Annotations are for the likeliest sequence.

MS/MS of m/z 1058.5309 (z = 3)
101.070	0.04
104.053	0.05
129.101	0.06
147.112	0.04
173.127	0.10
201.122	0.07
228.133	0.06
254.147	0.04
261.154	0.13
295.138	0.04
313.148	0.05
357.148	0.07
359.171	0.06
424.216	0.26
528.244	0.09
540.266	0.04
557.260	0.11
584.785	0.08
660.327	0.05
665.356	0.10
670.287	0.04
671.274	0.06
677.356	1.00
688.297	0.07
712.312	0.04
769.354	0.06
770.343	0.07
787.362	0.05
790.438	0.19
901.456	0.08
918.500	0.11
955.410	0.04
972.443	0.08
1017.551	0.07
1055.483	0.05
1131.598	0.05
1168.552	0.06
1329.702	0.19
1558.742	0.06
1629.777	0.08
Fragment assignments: 677.356 -> y6; 424.216 -> y3; 790.438 -> y7; 1329.702 -> y12; 261.154 -> y2; 918.500 -> y8; 557.260 -> b5; 173.127 -> a2; 665.356 -> y12^2; 901.456 -> y8-NH3; 972.443 -> b9; 1017.551 -> y9; 770.343 -> b7-NH3; 357.148 -> int. NNQ; 688.297 -> b6; 201.122 -> b2; 671.274 -> b6-NH3; 1168.552 -> b11-H2O; 228.133 -> int. NI; 129.101 -> y1-H2O; 769.354 -> b7-H2O; 359.171 -> int. QMV; 1055.483 -> b10-H2O; 1131.598 -> y10; 104.053 -> immonium M; 660.327 -> y6-NH3; 787.362 -> b7; 313.148 -> int. NPT; 955.410 -> b9-NH3; 147.112 -> y1; 101.070 -> immonium Q; 670.287 -> b6-H2O; 295.138 -> int. NPT-H2O; 254.147 -> int. PGV
Match: TVNNQMVNATLMNIADNPTNVQLPGVYNK
Probability: 90%
Chemical formula: C135H221N39O45S2
Calculated monoisotopic mass: 3172.5645 Da
Precursor mass error: +2.0 ppm
Intensity explained: 90%
Peptide ends: one end was not made by the enzyme

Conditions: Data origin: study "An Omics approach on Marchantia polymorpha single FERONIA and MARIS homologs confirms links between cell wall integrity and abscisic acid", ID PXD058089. This sample is of Marchantia polymorpha origin. Sample conditions: run type: fraction series; material: thallus with rhizoids; pooled conditions: Tak-1, Tak-2, Mpfer-1, Mpmri-1; extract: strong cation exchange fractionation; fraction: SCX fraction 6. The sample was digested using trypsin. The instrument in this experiment was Q Exactive Plus; ions were fragmented by HCD.